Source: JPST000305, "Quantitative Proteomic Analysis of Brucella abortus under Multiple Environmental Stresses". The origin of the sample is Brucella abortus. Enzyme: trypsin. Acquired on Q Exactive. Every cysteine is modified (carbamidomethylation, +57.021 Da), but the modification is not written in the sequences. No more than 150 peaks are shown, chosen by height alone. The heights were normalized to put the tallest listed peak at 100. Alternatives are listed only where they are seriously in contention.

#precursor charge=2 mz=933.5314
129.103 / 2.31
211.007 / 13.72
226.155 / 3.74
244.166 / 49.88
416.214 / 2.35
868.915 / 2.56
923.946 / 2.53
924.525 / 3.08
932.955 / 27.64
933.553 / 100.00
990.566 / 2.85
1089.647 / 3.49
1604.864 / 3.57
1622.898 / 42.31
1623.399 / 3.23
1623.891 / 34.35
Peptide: RPPTIVPGTAVFLTGDPK - tentative, 60%
Identified fragments: y2 244.166 | b16 1622.898 | b16 isotope 1623.891 | y2-H2O 226.155 | b16-H2O 1604.864 | b11 1089.647 | parent-H2O 2+ 924.525 | b10 990.566 | y4 416.214 | y1-H2O 129.103